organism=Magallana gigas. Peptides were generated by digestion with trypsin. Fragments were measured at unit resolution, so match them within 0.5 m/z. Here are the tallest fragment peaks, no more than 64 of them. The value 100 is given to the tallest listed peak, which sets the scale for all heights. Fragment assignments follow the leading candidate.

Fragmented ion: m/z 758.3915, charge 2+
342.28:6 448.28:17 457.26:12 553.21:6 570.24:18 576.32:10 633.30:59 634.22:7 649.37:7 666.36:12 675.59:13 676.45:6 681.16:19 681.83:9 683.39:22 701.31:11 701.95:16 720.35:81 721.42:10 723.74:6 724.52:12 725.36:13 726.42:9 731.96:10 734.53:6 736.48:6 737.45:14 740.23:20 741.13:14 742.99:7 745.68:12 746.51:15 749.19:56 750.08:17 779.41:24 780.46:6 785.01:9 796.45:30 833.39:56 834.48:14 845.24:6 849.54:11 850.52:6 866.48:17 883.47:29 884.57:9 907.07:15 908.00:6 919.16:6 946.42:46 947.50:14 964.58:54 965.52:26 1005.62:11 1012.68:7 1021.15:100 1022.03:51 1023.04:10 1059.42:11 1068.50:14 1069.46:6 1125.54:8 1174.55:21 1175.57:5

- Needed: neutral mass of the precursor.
  Neutral mass: 1514.768 Da; formula: (m/z − 1.00728) × 2.

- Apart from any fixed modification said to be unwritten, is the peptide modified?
  No reportable modification.

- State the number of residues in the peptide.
  14 residues in total.

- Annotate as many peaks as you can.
  y4 (448.28) | y5 +Q (576.32) | y6 +G (633.30) | y7 +S (720.35) | y8 +L (833.39) | y9 +L (946.42) | y10 +I (1059.42) | y11 +D (1174.55) | y13(2+) +NL (701.31) | b3 +NNL (342.28) | b4 +D (457.26) | b5 +I (570.24) | b6 +L (683.39) | b7 +L (796.45) | b8 +S (883.47) | b10 +GQ (1068.50) | b11 +G (1125.54) | b5-NH3 (553.21) | b6-NH3 (666.36) | b7-NH3 (779.41) | b8-NH3 (866.48) | parent-H2O(2+) (749.19) | y6+i (634.22) | y7+i (721.42) | b7-NH3+i (780.46) | y8+i (834.48) | b8+i (884.57) | y9+i (947.50) | b10+i (1069.46) | y11+i (1175.57)

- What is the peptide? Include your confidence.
  NNLDILLSGQGSER
Estimated confidence: confident, 99%